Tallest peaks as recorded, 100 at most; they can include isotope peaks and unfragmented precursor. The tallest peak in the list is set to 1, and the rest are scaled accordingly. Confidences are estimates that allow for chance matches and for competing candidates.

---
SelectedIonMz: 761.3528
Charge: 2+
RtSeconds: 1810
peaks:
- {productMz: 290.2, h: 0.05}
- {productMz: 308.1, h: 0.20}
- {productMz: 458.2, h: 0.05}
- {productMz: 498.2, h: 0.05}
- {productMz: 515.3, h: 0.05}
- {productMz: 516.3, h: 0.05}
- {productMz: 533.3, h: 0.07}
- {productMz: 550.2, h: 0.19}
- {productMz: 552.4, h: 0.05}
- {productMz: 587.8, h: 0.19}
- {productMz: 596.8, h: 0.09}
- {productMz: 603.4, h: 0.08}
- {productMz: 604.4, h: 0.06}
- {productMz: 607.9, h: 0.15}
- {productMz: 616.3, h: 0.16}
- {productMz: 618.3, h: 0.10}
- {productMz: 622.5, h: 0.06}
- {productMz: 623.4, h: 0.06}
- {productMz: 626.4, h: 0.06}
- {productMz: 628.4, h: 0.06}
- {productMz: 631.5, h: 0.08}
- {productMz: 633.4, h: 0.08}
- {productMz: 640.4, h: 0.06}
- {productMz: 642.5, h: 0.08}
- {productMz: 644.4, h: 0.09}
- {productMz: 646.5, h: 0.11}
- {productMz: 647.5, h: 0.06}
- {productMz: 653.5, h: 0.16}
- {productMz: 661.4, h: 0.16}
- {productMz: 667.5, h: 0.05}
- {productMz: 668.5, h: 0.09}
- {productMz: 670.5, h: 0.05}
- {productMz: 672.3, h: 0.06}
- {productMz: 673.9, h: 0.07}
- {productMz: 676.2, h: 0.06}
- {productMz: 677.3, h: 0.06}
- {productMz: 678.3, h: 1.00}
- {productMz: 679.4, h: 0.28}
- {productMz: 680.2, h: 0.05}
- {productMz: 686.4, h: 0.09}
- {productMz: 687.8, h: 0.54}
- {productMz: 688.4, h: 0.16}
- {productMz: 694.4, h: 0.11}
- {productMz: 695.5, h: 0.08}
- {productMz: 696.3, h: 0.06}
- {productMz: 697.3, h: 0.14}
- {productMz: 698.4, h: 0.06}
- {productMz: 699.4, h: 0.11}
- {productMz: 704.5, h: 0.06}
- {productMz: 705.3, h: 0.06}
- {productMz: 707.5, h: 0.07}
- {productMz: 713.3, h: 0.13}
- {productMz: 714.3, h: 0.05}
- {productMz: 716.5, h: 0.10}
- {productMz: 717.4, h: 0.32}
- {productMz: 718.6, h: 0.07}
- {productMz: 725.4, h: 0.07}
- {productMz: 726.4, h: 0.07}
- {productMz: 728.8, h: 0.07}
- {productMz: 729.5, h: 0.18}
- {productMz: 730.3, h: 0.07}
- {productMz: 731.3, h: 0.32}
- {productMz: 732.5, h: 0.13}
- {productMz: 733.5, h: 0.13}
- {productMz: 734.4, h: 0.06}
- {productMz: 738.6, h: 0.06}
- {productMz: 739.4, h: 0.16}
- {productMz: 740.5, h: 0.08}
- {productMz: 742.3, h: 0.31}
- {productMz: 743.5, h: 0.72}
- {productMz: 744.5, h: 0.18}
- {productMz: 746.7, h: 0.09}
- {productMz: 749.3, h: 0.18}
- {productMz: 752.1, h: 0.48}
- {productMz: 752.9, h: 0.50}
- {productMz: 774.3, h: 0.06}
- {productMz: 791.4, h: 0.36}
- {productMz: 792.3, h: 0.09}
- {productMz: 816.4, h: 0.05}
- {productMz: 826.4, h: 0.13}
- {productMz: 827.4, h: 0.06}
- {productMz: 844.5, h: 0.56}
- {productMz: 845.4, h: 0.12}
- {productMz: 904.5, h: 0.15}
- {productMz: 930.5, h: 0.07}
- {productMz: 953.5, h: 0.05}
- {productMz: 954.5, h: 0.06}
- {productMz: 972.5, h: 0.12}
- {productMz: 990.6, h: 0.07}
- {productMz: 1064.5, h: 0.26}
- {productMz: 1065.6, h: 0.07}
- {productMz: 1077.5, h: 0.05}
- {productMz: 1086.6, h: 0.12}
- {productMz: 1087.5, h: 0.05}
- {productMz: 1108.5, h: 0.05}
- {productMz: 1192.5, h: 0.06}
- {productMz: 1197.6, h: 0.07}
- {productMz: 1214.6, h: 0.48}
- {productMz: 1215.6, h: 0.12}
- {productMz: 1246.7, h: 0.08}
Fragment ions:
308.1,y2
550.2,y4
678.3,y5
791.4,y6
904.5,y7
1064.5,y8
1192.5,y9
596.8,y9(2+)
653.5,y10(2+)
458.2,b4
618.3,b5
731.3,b6
844.5,b7
972.5,b8
1086.6,b9
1214.6,b10
607.9,b10(2+)
687.8,b11(2+)
290.2,y2-H2O
774.3,y6-NH3
713.3,b6-H2O
826.4,b7-H2O
954.5,b8-H2O
1197.6,b10-NH3
816.4,a7
752.1,parent-H2O(2+)
679.4,y5 M+1
732.5,b6 M+1
792.3,y6 M+1
845.4,b7 M+1
1065.6,y8 M+1
1087.5,b9 M+1
1215.6,b10 M+1
Best candidate: SEIQC[Carbamidomethyl]IIKNQC[Carbamidomethyl]E
Confidence: high
Chemical formula: C61H104N18O23S2
Theoretical neutral mass: 1520.6963 Da
Precursor mass error: -3.5 ppm
Explained intensity: 49%
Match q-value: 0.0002
Precursor neutral mass: 1520.691 Da
Order not fixed by the main ion series: S1-E2

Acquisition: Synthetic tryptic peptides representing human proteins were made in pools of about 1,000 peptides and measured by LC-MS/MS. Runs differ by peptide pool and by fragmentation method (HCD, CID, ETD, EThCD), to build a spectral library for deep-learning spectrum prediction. The sample: run type: standard; material: synthetic tryptic peptide pool. Measured on Orbitrap Fusion ETD (CID). Expect fragment mass errors of up to 0.5 m/z. Origin: chemical peptide synthesis.